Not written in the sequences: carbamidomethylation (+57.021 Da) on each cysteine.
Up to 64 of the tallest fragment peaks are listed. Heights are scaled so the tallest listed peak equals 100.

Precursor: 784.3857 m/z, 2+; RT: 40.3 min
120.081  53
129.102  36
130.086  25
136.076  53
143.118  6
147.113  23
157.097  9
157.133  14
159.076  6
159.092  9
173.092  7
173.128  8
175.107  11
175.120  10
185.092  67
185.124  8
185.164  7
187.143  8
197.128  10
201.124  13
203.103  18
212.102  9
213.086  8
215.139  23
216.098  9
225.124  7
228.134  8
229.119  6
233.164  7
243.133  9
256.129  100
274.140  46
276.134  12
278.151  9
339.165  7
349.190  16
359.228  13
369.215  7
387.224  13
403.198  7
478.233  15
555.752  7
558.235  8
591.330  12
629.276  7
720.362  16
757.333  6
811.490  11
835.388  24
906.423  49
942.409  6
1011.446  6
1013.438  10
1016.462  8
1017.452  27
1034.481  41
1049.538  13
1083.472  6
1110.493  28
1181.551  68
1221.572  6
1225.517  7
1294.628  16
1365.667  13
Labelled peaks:
immonium F	120.081
y1-H2O	129.102
y1-NH3	130.086
y1	147.113
internal TA	173.092
a2	175.107
b2-H2O	185.092
b2	203.103
internal EL-CO	215.139
internal EL-H2O	225.124
internal EL	243.133
b3-H2O	256.129
b3	274.140
internal FQ	276.134
y2	278.151
y3	349.190
a4	359.228
b4-H2O	369.215
b4	387.224
y4	478.233
y6	720.362
y7	835.388
y8	906.423
y9-H2O	1016.462
y9-NH3	1017.452
y9	1034.481
y10	1181.551
y11	1294.628
y12	1365.667
Plausible peptides: {"TTALFQADELEAMK": "99%"}
Mods: none
Precursor error: -2.0 ppm
Intensity explained: 69%
Bond coverage: 11 of 13
Observed mass: 1566.757 Da

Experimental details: Enzyme: trypsin. Spectra were recorded on Q Exactive HF using HCD fragmentation.